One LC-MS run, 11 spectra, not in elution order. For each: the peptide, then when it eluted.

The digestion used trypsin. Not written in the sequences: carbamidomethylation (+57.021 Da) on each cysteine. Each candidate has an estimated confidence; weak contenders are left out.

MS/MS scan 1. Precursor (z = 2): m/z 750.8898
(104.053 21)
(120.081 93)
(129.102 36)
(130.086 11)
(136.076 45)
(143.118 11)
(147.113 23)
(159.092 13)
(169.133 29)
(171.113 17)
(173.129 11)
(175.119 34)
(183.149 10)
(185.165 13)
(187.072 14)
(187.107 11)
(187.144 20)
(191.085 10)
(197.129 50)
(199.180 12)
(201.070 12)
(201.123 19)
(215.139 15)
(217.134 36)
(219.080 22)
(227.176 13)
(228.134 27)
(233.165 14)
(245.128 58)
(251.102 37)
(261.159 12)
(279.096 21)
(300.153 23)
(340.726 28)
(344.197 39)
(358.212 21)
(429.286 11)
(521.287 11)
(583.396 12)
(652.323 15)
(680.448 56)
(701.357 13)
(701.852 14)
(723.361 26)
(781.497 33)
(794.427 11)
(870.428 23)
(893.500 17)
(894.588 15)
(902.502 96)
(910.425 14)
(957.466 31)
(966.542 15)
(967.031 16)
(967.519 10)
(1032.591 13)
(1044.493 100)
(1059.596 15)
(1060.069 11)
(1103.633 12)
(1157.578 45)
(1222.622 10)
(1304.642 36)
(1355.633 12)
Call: VPFISSFAMFAAGR [near certain]
Assignments: M immonium 104.053; F immonium 120.081; a2 169.133; y1 175.119; b2 197.129; b3 344.197; internal PFI 358.212; y5 521.287; y6 652.323; y13 2+ 701.357; y13 2+ M+1 701.852; y7 723.361; y8 870.428; y9 957.466; y10 1044.493; y11 1157.578; y12 1304.642
RT (min): 56.7

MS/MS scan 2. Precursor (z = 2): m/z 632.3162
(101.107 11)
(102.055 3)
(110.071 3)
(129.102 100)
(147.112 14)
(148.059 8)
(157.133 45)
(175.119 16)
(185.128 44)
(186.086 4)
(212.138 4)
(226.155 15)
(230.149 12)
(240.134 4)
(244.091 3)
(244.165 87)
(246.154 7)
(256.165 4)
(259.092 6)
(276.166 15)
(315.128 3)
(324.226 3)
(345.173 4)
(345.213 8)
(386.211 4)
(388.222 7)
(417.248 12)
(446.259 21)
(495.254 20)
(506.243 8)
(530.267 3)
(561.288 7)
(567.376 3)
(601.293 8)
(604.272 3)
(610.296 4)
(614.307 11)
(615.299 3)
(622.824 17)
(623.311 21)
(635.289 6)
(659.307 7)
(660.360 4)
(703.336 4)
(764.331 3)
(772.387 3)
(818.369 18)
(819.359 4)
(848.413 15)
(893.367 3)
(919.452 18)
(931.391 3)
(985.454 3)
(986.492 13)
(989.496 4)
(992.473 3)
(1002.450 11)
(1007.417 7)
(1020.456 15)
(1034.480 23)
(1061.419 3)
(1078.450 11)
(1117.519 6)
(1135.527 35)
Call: KTDAGMVDTTPK [near certain]
Assignments: a1 101.107; y1-H2O 129.102; y1 147.112; b2-H2O 212.138; y2-H2O 226.155; b2 230.149; internal DAG 244.091; y2 244.165; b3 345.173; y3 345.213; y4 446.259; y5 561.288; b6 604.272; precursor-H2O 2+ 623.311; y6 660.360; b7 703.336; b8 818.369; y8 848.413; y9 919.452; a10 992.473; b10-H2O 1002.450; b10 1020.456; y10 1034.480; b11 1117.519; y11 1135.527
RT (min): 16.8

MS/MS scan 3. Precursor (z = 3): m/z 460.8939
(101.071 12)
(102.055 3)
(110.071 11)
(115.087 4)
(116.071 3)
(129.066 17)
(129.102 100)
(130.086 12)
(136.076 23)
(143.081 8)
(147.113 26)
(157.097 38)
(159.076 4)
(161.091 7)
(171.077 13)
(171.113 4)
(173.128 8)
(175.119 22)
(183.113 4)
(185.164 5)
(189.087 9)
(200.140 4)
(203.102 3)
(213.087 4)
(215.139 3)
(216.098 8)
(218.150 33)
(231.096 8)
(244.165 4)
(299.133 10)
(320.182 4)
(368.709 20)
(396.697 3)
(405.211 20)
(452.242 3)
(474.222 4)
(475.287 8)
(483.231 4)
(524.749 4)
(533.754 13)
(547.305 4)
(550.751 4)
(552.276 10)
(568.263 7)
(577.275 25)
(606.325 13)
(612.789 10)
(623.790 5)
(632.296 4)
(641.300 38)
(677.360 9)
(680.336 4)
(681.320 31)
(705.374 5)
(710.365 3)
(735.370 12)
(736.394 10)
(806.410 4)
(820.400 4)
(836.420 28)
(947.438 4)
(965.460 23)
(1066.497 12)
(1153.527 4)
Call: VGASTETEMKEAK [near certain]
Assignments: internal GA-CO 101.071; E immonium 102.055; internal GA 129.066; a2 129.102; y1-NH3 130.086; y1 147.113; b2 157.097; internal AS 159.076; internal ST-CO 161.091; internal ST-H2O 171.077; internal ST 189.087; a3 200.140; internal TE-CO 203.102; internal TE-H2O 213.087; internal GAS 216.098; y2 218.150; internal TE 231.096; y8-H2O 2+ 474.222; y4 475.287; y8 2+ 483.231; y9-H2O 2+ 524.749; y9 2+ 533.754; y10-H2O 2+ 568.263; y10 2+ 577.275; y5 606.325; y11 2+ 612.789; y12-H2O 2+ 632.296; y12 2+ 641.300; y6 735.370; y7 836.420; y8-H2O 947.438; y8 965.460; y9 1066.497; y10 1153.527
RT (min): 15.1

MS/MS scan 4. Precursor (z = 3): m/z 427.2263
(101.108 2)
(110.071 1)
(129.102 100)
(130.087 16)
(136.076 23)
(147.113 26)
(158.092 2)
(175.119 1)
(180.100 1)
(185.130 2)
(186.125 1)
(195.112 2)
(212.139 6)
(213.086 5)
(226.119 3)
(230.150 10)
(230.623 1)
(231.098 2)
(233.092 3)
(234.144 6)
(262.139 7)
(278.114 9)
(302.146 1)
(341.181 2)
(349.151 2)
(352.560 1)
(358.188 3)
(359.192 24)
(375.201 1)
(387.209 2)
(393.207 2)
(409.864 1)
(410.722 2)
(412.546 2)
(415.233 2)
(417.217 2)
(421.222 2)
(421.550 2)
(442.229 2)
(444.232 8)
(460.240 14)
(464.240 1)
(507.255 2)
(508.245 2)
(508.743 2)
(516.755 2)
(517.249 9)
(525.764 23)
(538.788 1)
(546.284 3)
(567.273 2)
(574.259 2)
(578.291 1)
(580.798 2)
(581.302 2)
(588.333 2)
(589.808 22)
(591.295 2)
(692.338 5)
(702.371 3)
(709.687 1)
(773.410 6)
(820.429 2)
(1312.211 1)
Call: TKYNANKTPDK [near certain]
Assignments: K immonium 101.108; y1-H2O 129.102; y1-NH3 130.087; Y immonium 136.076; y1 147.113; y3 2+ 180.100; b2-H2O 212.139; internal PD 213.086; b2 230.150; y4 2+ 230.623; y2 262.139; internal YN 278.114; y3-H2O 341.181; internal YNA 349.151; y3 359.192; b3-H2O 375.201; y7 2+ 387.209; b3 393.207; b7 2+ 410.722; precursor-H2O 3+ 421.222; precursor-NH3 3+ 421.550; y4-H2O 442.229; y8 2+ 444.232; y4 460.240; b4 507.255; y9-H2O 2+ 516.755; y9-NH3 2+ 517.249; y9 2+ 525.764; b10 2+ 567.273; b5 578.291; y10-H2O 2+ 580.798; y10-NH3 2+ 581.302; y5 588.333; y10 2+ 589.808; b6 692.338; y6 702.371; y7 773.410; b7 820.429
RT (min): 7.4

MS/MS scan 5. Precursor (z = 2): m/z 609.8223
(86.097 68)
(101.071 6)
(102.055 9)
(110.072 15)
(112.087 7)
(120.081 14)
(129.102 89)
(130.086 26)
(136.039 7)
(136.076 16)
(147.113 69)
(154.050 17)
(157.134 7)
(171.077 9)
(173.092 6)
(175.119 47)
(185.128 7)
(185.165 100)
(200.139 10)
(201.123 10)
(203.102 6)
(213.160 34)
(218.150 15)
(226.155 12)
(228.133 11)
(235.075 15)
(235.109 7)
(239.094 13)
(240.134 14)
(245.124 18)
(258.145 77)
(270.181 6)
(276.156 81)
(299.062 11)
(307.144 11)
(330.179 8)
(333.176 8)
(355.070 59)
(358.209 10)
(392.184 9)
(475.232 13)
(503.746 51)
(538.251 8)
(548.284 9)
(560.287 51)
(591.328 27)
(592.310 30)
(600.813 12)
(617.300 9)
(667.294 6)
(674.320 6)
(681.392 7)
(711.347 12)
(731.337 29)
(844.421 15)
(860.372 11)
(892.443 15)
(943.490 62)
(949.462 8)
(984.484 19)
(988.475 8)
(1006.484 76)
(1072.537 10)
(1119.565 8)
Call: VLGGPKEFDEK [near certain]
Assignments: L/I immonium 86.097; E immonium 102.055; F immonium 120.081; y1-H2O 129.102; y1-NH3 130.086; y1 147.113; a2 185.165; b2 213.160; internal PK 226.155; internal LGG 228.133; y2-H2O 258.145; b3 270.181; y2 276.156; y8 2+ 475.232; y9 2+ 503.746; y4 538.251; y10 2+ 560.287; precursor-H2O 2+ 600.813; y5 667.294; b7 681.392; y7 892.443; b9 943.490; y8 949.462; y9-H2O 988.475; y9 1006.484; b10 1072.537; y10 1119.565
RT (min): 24.3

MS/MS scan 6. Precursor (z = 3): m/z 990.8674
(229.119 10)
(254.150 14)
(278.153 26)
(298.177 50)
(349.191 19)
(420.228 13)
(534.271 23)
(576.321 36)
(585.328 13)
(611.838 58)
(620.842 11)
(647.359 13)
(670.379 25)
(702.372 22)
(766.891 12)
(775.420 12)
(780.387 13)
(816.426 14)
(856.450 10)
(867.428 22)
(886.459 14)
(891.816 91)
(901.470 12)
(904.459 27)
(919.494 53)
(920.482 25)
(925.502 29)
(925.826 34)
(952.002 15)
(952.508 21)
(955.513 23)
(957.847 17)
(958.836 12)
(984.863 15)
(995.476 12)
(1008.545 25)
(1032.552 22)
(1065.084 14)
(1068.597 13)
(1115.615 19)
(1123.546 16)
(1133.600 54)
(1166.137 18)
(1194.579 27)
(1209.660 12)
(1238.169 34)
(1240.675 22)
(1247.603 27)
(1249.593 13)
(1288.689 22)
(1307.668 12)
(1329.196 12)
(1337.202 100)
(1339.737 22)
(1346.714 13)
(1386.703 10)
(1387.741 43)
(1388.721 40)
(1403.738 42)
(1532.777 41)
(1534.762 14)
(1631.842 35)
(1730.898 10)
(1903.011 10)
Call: VPTPTGSTTILTAVVEGNVTKEQINAAMK [near certain]
Assignments: internal VE 229.119; y2 278.153; b3 298.177; y3 349.191; y4 420.228; y5 534.271; y6 647.359; y13 2+ 702.372; y14 2+ 766.891; y7 775.420; y15 2+ 816.426; y26 3+ 891.816; y17 2+ 901.470; y8 904.459; y18 2+ 952.002; y18 2+ M+1 952.508; b10 955.513; y28 3+ 957.847; precursor-H2O 3+ 984.863; y19 2+ 1008.545; y9 1032.552; y20 2+ 1065.084; b11 1068.597; y21 2+ 1115.615; y10 1133.600; y22 2+ 1166.137; y23 2+ 1209.660; y24 2+ 1238.169; b13 1240.675; y25 2+ 1288.689; y26 2+ 1337.202; b14 1339.737; y12 1346.714; y13-NH3 1386.703; y27 2+ 1387.741; y13 1403.738; y14 1532.777; y15 1631.842; y16 1730.898; y18 1903.011
RT (min): 53.7

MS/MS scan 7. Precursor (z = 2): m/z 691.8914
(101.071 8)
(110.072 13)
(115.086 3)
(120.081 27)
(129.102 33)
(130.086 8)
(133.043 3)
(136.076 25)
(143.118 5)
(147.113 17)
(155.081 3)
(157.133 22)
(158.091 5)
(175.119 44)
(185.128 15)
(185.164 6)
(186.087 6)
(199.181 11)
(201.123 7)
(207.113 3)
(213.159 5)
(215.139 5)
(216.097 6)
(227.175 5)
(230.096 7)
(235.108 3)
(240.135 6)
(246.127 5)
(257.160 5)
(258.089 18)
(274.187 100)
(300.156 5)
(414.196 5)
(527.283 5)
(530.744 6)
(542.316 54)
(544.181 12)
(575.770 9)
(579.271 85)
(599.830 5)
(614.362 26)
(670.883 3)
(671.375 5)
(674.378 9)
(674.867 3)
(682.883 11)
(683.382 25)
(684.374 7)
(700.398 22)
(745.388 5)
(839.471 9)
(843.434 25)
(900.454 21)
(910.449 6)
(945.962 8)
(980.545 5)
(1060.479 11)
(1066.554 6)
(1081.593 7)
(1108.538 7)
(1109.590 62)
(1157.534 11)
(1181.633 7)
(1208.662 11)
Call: ALDNIRPSLEVR [near certain]
Assignments: a2 157.133; y1-NH3 158.091; y1 175.119; b2 185.128; internal SL 201.123; y2-NH3 257.160; y2 274.187; b3 300.156; b4 414.196; b5 527.283; y9 2+ 542.316; y10 2+ 599.830; precursor-H2O 2+ 682.883; b6 683.382; y6 700.398; y7-NH3 839.471; b9 980.545; a10 1081.593; b10 1109.590; y10-NH3 1181.633; b11 1208.662
RT (min): 35.9

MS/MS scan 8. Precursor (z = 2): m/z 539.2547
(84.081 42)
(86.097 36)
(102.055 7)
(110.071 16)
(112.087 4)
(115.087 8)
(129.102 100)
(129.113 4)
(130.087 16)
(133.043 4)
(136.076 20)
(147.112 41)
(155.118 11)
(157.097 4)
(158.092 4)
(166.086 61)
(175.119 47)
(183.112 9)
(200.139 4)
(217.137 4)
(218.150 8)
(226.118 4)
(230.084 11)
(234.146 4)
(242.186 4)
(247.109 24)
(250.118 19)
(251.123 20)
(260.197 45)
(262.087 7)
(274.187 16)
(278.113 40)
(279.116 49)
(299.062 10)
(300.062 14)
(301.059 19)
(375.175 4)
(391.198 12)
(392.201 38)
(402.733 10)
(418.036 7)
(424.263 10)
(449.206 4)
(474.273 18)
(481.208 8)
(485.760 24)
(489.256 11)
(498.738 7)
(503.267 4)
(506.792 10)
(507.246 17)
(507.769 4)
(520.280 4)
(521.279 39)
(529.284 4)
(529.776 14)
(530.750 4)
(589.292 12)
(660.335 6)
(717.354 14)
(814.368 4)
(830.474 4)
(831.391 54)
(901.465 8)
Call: VM[Oxidation]NGADAEVR [near certain]
Assignments: E immonium 102.055; R-NH3 immonium 112.087; R immonium 129.113; y1-NH3 158.092; y1 175.119; b2-CH4SO 183.112; b2 247.109; y2 274.187; y4 474.273; y9-NH3 2+ 481.208; precursor-NH3 2+ 530.750; y5 589.292; y6 660.335; y7 717.354; y8-NH3 814.368; y8 831.391
RT (min): 14.3

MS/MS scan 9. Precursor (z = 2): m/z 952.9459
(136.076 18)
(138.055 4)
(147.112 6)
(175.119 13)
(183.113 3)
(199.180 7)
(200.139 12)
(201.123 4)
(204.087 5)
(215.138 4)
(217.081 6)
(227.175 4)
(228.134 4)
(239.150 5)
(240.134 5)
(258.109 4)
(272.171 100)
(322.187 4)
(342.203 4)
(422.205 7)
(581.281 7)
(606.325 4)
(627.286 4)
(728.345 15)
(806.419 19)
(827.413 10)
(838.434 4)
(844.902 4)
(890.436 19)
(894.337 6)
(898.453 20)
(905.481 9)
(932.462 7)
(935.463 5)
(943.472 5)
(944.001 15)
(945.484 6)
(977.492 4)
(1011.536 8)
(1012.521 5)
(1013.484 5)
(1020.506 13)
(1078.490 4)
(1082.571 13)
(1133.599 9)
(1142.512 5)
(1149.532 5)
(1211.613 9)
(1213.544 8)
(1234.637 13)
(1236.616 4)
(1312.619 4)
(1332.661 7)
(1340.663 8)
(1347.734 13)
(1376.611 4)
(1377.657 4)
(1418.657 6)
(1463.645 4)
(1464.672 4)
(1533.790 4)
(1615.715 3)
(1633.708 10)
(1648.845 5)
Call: TDYGQEEAIAVFGHDPR [near certain]
Assignments: Y immonium 136.076; y1 175.119; b2 217.081; internal QE 258.109; y2 272.171; y5 581.281; y6 728.345; y7 827.413; y15 2+ 844.902; b8 894.337; y8 898.453; y9 1011.536; y10 1082.571; y11 1211.613; y12 1340.663; b15 1633.708
RT (min): 45.8

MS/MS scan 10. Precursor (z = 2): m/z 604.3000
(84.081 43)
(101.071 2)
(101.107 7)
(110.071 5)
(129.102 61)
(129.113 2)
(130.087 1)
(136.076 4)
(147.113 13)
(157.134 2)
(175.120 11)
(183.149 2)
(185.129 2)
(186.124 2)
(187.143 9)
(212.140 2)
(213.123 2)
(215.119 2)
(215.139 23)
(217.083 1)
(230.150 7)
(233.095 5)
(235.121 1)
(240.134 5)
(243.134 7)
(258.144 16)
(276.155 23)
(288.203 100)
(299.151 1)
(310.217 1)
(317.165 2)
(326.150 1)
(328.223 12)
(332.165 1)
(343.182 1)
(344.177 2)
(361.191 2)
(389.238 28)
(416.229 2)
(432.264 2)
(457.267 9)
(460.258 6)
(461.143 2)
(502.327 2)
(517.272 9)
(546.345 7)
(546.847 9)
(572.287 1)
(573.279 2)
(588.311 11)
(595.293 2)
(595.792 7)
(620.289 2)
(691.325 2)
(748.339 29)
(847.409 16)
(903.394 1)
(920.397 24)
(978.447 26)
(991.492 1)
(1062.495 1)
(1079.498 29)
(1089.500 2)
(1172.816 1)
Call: KTMVCAGGDIR [near certain]
Assignments: K-NH3 immonium 84.081; a1 101.107; R immonium 129.113; y1 175.120; b2-H2O 212.140; b2-NH3 213.123; b2 230.150; internal TM 233.095; y2 288.203; internal TMV 332.165; b3-H2O 343.182; b3 361.191; a4 432.264; b4 460.258; y5 517.272; y6 588.311; precursor-H2O 2+ 595.293; precursor-NH3 2+ 595.792; b5 620.289; b6 691.325; y8 847.409; b9 920.397; y9 978.447; y10 1079.498
RT (min): 18.6

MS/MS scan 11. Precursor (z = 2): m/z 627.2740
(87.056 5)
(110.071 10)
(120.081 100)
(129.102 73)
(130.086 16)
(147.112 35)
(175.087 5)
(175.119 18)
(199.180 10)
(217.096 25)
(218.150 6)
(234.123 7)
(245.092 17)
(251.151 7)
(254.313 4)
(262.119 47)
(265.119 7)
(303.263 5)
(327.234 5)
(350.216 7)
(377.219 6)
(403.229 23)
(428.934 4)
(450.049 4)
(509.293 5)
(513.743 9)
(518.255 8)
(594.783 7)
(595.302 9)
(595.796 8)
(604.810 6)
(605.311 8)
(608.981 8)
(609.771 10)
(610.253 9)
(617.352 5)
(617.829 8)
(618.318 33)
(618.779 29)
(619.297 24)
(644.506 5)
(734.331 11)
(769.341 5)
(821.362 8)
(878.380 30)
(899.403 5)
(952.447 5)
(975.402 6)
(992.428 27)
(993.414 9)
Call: FNNGSDTDGQAK [near certain]
Assignments: N immonium 87.056; F immonium 120.081; y1-H2O 129.102; y1-NH3 130.086; y1 147.112; y2 218.150; a2 234.123; b2-NH3 245.092; b2 262.119; y4 403.229; y5 518.255; y6 619.297; y7 734.331; y8 821.362; y9 878.380; y10-NH3 975.402; y10 992.428
RT (min): 11.4